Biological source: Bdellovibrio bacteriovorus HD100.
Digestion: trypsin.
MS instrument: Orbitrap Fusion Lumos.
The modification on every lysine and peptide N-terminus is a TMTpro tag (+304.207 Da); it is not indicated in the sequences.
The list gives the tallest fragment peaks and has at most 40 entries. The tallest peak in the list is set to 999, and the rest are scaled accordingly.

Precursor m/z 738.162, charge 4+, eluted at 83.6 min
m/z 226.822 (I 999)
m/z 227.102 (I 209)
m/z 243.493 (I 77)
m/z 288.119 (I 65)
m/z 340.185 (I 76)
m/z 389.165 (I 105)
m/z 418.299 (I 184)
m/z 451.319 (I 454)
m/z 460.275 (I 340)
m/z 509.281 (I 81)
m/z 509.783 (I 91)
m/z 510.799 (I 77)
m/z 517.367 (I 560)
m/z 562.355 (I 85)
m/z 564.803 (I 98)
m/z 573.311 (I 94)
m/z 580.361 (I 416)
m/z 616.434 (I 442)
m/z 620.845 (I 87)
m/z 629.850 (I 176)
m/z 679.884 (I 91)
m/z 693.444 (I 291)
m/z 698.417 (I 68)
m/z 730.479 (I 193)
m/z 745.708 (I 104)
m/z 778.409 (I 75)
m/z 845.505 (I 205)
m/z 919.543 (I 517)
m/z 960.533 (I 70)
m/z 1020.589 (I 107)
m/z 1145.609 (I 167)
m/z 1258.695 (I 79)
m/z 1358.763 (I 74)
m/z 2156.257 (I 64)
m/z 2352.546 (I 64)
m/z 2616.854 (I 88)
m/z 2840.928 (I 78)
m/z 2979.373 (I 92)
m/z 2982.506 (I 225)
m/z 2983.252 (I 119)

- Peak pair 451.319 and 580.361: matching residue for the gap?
  Gap 129.042: glutamate (E), residue mass 129.043.

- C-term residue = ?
  Lysine, written K.

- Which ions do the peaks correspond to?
  227.102 -> internal PE, 288.119 -> internal SEA, 340.185 -> internal PEI, 389.165 -> internal ATSE, 418.299 -> b1, 451.319 -> y1, 460.275 -> y5++, 510.799 -> y6++, 517.367 -> b2, 562.355 -> y2-H2O, 580.361 -> y2, 616.434 -> b3, 693.444 -> y3, 730.479 -> b4, 845.505 -> b5, 919.543 -> y5, 960.533 -> b6, 1020.589 -> y6, 1145.609 -> b8, 1258.695 -> b9

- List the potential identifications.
  LVVNDDGQLVATSEALTPEIEK (99%)

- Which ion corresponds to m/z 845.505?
  Assignment for m/z 845.505: b5, i.e. the first 5 residues (LVVND), charge 1+.

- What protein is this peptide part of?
  Leucine--tRNA ligase (leuS, Q6MQU3), residues 626 to 647.